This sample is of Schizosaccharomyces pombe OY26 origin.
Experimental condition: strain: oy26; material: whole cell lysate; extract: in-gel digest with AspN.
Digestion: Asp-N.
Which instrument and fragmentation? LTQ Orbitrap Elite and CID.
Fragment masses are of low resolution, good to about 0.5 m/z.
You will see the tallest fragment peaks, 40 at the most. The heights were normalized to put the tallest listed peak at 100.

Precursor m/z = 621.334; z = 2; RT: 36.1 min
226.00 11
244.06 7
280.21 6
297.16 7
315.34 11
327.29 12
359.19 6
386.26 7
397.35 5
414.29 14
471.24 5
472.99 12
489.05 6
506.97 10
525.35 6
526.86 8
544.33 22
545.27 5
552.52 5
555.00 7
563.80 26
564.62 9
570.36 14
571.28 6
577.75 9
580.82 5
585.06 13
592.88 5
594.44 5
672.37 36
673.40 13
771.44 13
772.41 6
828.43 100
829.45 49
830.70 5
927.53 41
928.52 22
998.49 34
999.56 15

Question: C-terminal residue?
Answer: R (arginine).

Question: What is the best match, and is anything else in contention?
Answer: DKAVGVQANSPR
Match confidence: almost certain

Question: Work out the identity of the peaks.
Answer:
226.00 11 b2-H2O+
244.06 7 b2+
280.21 6 ?
297.16 7 b3-H2O+
315.34 11 b3+
327.29 12 ?
359.19 6 y3+
386.26 7 ?
397.35 5 b4-NH3+
414.29 14 b4+
471.24 5 b5+
472.99 12 ?
489.05 6 ?
506.97 10 ?
525.35 6 ?
526.86 8 ?
544.33 22 y5+
545.27 5 y5+ 13C
552.52 5 ?
555.00 7 ?
563.80 26 y11++
564.62 9 ?
570.36 14 b6+
571.28 6 b6+ 13C
577.75 9 ?
580.82 5 ?
585.06 13 ?
592.88 5 ?
594.44 5 ?
672.37 36 y6+
673.40 13 y6+ 13C
771.44 13 y7+
772.41 6 y7+ 13C
828.43 100 y8+
829.45 49 y8+ 13C
830.70 5 ?
927.53 41 y9+
928.52 22 y9+ 13C
998.49 34 y10+
999.56 15 y10+ 13C

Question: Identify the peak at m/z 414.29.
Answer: m/z 414.29 is due to b4+, that is, the first 4 residues (DKAV), charge 1+.

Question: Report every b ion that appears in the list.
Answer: b2, b3, b4, b5 and b6.

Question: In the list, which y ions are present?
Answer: y3, y5, y6, y7, y8, y9, y10 and y11.